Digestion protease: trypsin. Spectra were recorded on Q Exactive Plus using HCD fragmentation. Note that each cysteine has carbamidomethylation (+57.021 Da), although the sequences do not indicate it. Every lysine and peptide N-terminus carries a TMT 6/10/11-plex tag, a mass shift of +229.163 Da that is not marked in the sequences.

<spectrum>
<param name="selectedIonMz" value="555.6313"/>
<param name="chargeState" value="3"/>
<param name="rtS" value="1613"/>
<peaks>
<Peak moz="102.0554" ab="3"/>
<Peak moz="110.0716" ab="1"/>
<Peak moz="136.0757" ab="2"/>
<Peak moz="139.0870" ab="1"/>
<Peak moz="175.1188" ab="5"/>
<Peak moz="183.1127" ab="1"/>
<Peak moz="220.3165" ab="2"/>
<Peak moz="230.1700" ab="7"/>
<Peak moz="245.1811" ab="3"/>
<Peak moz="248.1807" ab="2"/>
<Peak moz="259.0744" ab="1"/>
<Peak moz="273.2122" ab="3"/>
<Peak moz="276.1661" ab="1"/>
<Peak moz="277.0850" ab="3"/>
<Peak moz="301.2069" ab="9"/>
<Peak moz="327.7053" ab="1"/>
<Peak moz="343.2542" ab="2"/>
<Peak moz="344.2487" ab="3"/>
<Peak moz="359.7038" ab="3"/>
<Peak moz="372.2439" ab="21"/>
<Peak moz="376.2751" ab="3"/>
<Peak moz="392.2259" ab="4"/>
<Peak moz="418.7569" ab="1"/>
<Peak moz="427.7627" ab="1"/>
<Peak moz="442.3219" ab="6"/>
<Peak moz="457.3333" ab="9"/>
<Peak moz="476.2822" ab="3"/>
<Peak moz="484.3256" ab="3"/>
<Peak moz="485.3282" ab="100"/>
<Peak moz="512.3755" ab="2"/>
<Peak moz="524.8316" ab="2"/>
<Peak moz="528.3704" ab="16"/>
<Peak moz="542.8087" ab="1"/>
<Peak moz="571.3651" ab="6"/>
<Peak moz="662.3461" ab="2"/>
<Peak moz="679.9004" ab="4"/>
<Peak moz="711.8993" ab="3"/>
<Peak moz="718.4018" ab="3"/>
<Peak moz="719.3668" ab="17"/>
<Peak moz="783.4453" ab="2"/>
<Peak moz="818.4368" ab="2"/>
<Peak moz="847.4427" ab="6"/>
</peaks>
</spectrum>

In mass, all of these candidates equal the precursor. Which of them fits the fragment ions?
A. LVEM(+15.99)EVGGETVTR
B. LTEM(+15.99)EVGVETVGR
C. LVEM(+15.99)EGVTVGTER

A (LVEM(+15.99)EVGGETVTR). b and y ions matched: 11 for A, 2 for B and 8 for C.

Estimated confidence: 0.99
Peak annotations: y1 (175.1188), y2 (276.1661), y4 (476.2822), y6 (662.3461), y7 (719.3668), y8 (818.4368), b1 (343.2542), b2 (442.3219), b3 (571.3651), b4 (718.4018), b5 (847.4427), b5-CH4SO (783.4453), E immonium (102.0554), whole tag (230.1700)